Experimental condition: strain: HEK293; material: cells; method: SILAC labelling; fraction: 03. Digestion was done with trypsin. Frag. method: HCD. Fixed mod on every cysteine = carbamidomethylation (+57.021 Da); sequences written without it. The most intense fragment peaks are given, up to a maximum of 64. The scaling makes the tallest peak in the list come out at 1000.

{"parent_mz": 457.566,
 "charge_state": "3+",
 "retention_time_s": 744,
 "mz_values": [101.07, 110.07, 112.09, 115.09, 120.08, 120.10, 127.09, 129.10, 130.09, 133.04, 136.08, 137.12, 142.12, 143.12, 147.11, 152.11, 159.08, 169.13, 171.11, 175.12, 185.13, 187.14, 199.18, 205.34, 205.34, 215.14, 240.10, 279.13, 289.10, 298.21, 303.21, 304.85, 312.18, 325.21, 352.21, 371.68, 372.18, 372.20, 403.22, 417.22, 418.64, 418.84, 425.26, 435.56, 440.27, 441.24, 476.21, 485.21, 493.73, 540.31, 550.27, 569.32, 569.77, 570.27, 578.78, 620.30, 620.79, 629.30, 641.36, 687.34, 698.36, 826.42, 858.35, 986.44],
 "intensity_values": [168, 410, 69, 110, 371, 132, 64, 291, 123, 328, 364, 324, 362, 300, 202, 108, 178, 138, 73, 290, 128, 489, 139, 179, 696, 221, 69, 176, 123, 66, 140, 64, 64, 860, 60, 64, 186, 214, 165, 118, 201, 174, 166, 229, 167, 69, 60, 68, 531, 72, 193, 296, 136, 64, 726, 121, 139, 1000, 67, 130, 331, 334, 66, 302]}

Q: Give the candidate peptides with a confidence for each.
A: ITGLCQEEHRK
Posterior probability: 99%

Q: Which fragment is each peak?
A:
imm(Q)	101.07
imm(H)	110.07
imm(R-NH3)	112.09
y1-H2O	129.10
y1-NH3	130.09
imm(C(cam))	133.04
int. GL-CO	143.12
y1	147.11
int. TG	159.08
int. GL	171.11
a2	187.14
b2	215.14
int. CQ	289.10
y2	303.21
y3	440.27
y7-NH3²⁺	485.21
y7²⁺	493.73
y8²⁺	550.27
y4	569.32
y9-H2O²⁺	569.77
y9-NH3²⁺	570.27
y9²⁺	578.78
y10-H2O²⁺	620.30
y10-NH3²⁺	620.79
y10²⁺	629.30
y5	698.36
y6	826.42
y7	986.44

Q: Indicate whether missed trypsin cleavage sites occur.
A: n = 1; after R10.

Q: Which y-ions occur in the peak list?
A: y1, y2, y3, y4, y5, y6, y7, y8, y9 and y10.

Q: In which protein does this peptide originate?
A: Large ribosomal subunit protein mL66 (MRPS18A, Q9NVS2), residues 104 to 114.